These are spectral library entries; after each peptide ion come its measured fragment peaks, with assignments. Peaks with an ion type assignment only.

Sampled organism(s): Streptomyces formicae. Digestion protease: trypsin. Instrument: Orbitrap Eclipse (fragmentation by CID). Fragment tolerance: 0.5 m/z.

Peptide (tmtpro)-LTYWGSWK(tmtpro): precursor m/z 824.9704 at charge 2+
390.33	96	a1
418.31	408	b1
451.36	323	y1
475.28	52	y5-H2O^2+
519.36	243	b2
637.40	270	y2
638.27	47	y2 isotope
654.47	54	a3
664.43	139	b3-H2O
682.41	420	b3
683.40	53	b3 isotope
724.50	179	y3
764.43	45	y4-NH3
781.53	721	y4
782.47	81	y4 isotope
816.10	294	parent-H2O^2+
840.51	107	a4
868.49	367	b4
925.57	170	b5
967.53	608	y5
968.48	119	y5 isotope
994.56	56	b6-H2O
1012.55	275	b6
1013.49	51	b6 isotope
1130.59	459	y6
1131.52	61	y6 isotope
1170.60	67	a7
1180.57	181	b7-H2O
1198.65	146	b7
1231.71	999	y7
1232.71	179	y7 isotope
Probability: 99%

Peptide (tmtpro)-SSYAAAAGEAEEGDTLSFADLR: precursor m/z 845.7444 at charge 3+
288.18	155	y2
403.24	243	y3
474.32	288	y4
621.36	410	y5
656.79	156	b11^2+
708.42	876	y6
709.38	219	y6 isotope
713.41	105	b4
721.28	111	b12^2+
750.34	115	b13^2+
784.45	169	b5
807.33	79	b14^2+
821.57	206	y7
822.55	90	y7 isotope
855.50	138	b6
857.88	209	b15^2+
905.42	999	b16-H2O^2+
914.47	272	b16^2+
922.43	76	y8
926.47	256	b7
948.95	96	b17-H2O^2+
957.94	412	b17^2+
1022.48	355	b18-H2O^2+
1037.53	129	y9
1067.00	281	b19^2+
1076.53	97	y10-H2O
1094.60	277	y10
1095.56	97	y10 isotope
1112.56	287	b9
1113.55	99	b9 isotope
1124.49	83	b20^2+
1181.07	136	b21^2+
1183.54	119	b10
1312.66	92	b11
Probability: 99%

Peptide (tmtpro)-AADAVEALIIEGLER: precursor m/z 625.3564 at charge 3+
304.18	166	y2
417.23	117	y3
418.19	30	y3 isotope
431.24	158	b6^2+
456.29	47	y4-H2O
466.77	598	b7^2+
474.32	999	y4
475.26	316	y4 isotope
523.34	845	b8^2+
579.83	872	b9^2+
585.37	31	y5-H2O
603.30	367	y5
604.36	142	y5 isotope
633.42	45	b4
636.39	374	b10^2+
698.38	28	y6-H2O
700.86	338	b11^2+
716.45	420	y6
717.41	233	y6 isotope
729.46	155	b12^2+
732.41	37	b5
786.43	273	b13^2+
829.52	246	y7
850.96	126	b14^2+
861.45	28	b6
932.47	74	b7
933.51	40	b7 isotope
942.58	47	y8
1045.62	54	b8
1046.61	42	b8 isotope
Probability: 99%

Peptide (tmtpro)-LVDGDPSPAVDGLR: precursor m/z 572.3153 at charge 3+
364.19	727	y7^2+
418.30	75	b1
447.24	372	y9-H2O^2+
451.24	156	b6^2+
456.20	996	y9^2+
460.27	82	y4
485.76	44	b7-H2O^2+
494.77	311	b7^2+
517.42	174	b2
518.28	76	b2 isotope
534.22	149	b8-H2O^2+ or y11-NH3^2+
559.28	92	y5
630.36	64	y6
632.39	107	b3
633.36	47	b3 isotope
727.43	492	y7
728.40	264	y7 isotope
804.44	999	b5
805.43	544	b5 isotope
814.36	76	y8
815.46	36	y8 isotope
911.48	142	y9
988.53	288	b7
989.55	213	b7 isotope
Probability: 99%

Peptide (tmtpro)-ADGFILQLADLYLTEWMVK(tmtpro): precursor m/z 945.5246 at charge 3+
451.34	482	y1
452.32	126	y1 isotope
550.34	341	y2
581.95	291	b8^2+
617.65	228	b9^2+
695.39	149	b4
744.38	398	y9^2+
801.90	127	y10^2+
808.44	398	b5
809.44	193	b5 isotope
836.84	145	y11^2+
893.94	92	y12^2+
903.48	88	b6-H2O
921.55	194	b6
1049.59	253	b7
1050.57	173	b7 isotope
1070.60	94	y15^2+
1143.56	210	b17^2+
1144.07	157	y16^2+
1162.72	205	b8
1163.65	157	b8 isotope
1193.09	200	b18^2+
1233.69	480	b9
1234.72	386	b9 isotope
1348.76	999	b10
1349.76	950	b10 isotope
1486.77	208	y9
Probability: 99%